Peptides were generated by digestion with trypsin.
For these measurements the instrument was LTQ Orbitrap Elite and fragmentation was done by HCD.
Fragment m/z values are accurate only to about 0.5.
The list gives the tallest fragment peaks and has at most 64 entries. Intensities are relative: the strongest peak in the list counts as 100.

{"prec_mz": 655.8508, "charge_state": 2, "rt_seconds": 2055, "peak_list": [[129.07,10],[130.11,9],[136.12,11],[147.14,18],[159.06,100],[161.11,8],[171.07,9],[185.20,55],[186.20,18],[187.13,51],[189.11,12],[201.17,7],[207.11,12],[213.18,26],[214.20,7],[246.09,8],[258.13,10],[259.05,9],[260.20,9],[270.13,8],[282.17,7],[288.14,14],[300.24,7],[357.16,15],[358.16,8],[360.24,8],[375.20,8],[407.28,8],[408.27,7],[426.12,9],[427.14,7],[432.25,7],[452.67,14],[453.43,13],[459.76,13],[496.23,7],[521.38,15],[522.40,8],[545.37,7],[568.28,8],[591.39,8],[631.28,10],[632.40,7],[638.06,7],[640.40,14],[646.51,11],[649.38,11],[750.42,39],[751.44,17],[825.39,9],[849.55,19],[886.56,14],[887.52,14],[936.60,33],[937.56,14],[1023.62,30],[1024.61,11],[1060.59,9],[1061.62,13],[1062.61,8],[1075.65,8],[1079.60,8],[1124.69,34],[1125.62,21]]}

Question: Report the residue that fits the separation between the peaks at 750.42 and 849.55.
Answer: Peak-to-peak difference 99.13; matches valine (V), residue mass 99.07.

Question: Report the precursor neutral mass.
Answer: (m/z − 1.00728) × 2 = 1309.687 Da.

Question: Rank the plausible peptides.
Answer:
1. SVTSSVTQNFLK 0.99

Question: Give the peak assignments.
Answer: [(159.06, "a2+"), (187.13, "b2+"), (750.42, "y6+"), (1124.69, "y10+"), (936.60, "y8+"), (1023.62, "y9+"), (1125.62, "y10+ isotope"), (849.55, "y7+"), (147.14, "y1+"), (751.44, "y6+ isotope"), (357.16, "b4-H2O+"), (521.38, "y4+"), (288.14, "b3+"), (886.56, "b9-H2O+"), (937.56, "y8+ isotope"), (649.38, "y5+"), (1024.61, "y9+ isotope"), (129.07, "y1-H2O+"), (407.28, "y3+"), (270.13, "b3-H2O+"), (375.20, "b4+")]

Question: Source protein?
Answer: Nicotinate-nucleotide--dimethylbenzimidazole phosphoribosyltransferase (cobT, B8I7A3, Ruminiclostridium cellulolyticum), residues 81 to 92.

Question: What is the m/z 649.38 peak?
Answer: That peak, m/z 649.38, is y5+: the last 5 residues (QNFLK), charge 1+.